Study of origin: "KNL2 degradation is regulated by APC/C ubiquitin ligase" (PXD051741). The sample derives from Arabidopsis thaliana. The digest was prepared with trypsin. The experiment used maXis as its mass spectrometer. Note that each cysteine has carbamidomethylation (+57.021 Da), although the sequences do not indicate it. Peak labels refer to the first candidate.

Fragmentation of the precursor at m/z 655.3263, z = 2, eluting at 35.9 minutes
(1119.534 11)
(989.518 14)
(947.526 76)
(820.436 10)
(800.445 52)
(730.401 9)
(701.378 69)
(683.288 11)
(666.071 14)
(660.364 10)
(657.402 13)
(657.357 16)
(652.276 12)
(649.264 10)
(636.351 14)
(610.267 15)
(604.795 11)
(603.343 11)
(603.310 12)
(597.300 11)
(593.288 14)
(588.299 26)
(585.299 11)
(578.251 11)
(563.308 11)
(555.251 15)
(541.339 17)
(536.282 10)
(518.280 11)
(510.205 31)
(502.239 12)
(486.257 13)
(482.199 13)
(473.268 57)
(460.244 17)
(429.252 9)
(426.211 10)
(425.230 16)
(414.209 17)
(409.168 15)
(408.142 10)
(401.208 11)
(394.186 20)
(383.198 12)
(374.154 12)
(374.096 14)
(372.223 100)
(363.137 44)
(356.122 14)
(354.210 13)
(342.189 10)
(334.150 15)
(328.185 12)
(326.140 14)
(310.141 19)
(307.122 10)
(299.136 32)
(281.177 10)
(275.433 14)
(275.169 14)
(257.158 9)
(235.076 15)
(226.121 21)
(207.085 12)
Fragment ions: [(275.17, "y2"), (372.22, "y3"), (473.27, "y4"), (588.30, "y5"), (701.38, "y6"), (800.45, "y7"), (947.53, "y8"), (235.08, "b2"), (363.14, "b3"), (510.21, "b4"), (354.21, "y3-18"), (342.19, "y6-18^2+"), (299.14, "b3-64"), (328.19, "int. VID")]
Potential peptides:
#1 M(+15.99)SQFVIDTPQK, 99%
Modifications: oxidation on M1 | Theoretical neutral mass: 1308.6384 Da | Share of listed intensity explained: 46% | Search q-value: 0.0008 | Measured neutral mass: 1308.638 Da | Order not fixed by the main ion series: M1-S2, Q10-K11